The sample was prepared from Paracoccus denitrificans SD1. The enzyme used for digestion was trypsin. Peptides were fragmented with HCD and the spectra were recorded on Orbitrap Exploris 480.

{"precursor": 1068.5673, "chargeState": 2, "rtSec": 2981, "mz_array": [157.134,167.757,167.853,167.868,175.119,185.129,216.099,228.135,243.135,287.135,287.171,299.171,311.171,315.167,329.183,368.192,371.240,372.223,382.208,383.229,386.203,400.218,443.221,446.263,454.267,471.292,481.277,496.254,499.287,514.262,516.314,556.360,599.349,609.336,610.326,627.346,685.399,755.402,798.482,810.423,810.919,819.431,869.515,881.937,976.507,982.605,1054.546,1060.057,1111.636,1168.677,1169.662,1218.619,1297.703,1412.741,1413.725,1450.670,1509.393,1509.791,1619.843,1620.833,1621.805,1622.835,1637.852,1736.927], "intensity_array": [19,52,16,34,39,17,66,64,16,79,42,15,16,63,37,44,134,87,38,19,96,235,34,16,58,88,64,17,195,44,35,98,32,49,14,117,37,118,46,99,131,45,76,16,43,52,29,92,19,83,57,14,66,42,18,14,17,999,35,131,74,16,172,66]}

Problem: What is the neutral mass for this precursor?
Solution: 2135.120 Da; that is (m/z − 1.00728) times 2.

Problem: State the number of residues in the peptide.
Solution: Residues: 21.

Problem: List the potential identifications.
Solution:
1) ALSGAVQPDEGEIALEGKPVR 0.99

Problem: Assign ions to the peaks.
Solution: 175.119: y1, 371.240: y3, 556.360: y5, 685.399: y6, 798.482: y7, 869.515: y8, 982.605: y9, 1111.636: y10, 1168.677: y11, 1297.703: y12, 1412.741: y13, 1509.791: y14, 755.402: y14++, 1637.852: y15, 819.431: y15++, 1736.927: y16, 976.507: y19++, 185.129: b2, 329.183: b4, 400.218: b5, 499.287: b6, 627.346: b7, 1619.843: y15-H2O, 1620.833: y15-NH3, 810.423: y15-H2O++, 810.919: y15-NH3++, 311.171: b4-H2O, 382.208: b5-H2O, 481.277: b6-H2O, 609.336: b7-H2O, 610.326: b7-NH3, 157.134: a2, 372.223: a5, 471.292: a6, 599.349: a7, 1060.057: prec-NH3++, 216.099: int SGA, 228.135: int VQ, 243.135: int EI, 299.171: int AVQ, 315.167: int EGK

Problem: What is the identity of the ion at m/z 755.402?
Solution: m/z 755.402 = y14++; the last 14 residues (PDEGEIALEGKPVR), charge 2+.

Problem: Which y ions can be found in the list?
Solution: y1, y3, y5, y6, y7, y8, y9, y10, y11, y12, y13, y14, y15, y16 and y19.